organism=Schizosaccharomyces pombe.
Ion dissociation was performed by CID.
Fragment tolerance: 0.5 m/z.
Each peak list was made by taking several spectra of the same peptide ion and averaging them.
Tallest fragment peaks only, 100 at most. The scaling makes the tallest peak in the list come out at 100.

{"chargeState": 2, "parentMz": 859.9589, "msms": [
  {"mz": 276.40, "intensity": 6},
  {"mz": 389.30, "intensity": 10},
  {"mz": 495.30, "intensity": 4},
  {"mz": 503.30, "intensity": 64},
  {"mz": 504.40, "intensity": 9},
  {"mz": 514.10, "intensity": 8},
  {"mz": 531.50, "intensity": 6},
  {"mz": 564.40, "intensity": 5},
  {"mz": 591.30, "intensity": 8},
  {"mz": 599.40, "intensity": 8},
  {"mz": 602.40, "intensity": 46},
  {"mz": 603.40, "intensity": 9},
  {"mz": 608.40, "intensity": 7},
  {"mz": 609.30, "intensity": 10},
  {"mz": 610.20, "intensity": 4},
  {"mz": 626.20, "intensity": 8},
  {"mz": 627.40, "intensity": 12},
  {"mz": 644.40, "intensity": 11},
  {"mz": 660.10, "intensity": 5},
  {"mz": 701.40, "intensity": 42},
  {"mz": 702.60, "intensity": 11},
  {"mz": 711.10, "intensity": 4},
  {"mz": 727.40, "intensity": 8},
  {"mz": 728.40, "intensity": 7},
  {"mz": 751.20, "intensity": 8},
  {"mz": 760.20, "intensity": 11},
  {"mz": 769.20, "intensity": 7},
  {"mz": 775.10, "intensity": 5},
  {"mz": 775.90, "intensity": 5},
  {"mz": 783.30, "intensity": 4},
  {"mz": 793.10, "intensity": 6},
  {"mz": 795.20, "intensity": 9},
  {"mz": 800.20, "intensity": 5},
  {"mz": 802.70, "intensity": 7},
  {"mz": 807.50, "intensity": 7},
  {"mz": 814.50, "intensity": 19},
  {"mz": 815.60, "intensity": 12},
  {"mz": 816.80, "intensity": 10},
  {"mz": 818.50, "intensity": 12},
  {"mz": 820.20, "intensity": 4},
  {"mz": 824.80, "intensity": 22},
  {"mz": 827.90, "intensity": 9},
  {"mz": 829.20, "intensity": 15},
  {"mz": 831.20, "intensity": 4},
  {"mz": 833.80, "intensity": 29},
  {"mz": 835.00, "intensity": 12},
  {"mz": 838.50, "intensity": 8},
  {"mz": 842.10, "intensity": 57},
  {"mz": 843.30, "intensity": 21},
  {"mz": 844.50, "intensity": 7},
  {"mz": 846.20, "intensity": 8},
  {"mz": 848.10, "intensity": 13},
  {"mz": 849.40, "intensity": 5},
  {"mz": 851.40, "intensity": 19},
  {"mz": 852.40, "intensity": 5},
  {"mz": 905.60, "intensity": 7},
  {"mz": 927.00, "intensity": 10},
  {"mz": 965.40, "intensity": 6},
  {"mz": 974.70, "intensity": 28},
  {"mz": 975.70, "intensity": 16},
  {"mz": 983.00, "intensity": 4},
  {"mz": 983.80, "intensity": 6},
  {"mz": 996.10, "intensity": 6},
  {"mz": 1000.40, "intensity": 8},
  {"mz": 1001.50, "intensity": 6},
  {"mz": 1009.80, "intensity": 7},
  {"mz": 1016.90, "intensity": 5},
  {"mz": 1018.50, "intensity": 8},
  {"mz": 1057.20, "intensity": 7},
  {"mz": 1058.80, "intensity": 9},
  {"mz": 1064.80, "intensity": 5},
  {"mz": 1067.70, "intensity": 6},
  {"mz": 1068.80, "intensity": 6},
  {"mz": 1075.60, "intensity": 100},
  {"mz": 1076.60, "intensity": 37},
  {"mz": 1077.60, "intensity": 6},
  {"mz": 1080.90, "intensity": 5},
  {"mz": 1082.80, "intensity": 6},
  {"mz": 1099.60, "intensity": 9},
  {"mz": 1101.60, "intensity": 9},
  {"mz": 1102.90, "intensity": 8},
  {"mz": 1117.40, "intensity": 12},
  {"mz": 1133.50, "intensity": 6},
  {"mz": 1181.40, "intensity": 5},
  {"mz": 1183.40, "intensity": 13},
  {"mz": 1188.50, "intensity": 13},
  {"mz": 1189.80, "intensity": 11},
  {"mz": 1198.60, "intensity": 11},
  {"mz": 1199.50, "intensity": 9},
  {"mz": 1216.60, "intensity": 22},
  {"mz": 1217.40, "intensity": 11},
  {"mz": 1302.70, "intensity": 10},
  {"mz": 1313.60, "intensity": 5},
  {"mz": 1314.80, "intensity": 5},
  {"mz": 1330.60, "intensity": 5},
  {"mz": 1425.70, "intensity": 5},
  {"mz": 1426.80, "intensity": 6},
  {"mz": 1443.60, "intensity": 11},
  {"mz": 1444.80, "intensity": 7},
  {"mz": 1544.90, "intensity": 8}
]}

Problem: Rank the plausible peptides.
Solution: LSTDNITC(+57.02)IVVNLTR (0.99)

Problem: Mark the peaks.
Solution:
389.30	y(3)
503.30	y(4)
504.40	y(4)+i
602.40	y(5)
603.40	y(5)+i
627.40	b(6)-NH3
644.40	b(6)
701.40	y(6)
702.60	y(6)+i
727.40	b(7)-H2O
814.50	y(7)
815.60	y(7)+i
1000.40	b(9)-H2O
1018.50	b(9)
1075.60	y(9)
1076.60	y(9)+i
1099.60	b(10)-H2O
1117.40	b(10)
1198.60	b(11)-H2O
1199.50	b(11)-H2O+i
1216.60	b(11)
1217.40	b(11)+i
1302.70	y(11)
1313.60	b(12)-NH3
1330.60	b(12)
1425.70	b(13)-H2O
1426.80	b(13)-NH3
1443.60	b(13)
1544.90	b(14)

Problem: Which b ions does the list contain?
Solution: b6, b9, b10, b11, b12, b13 and b14.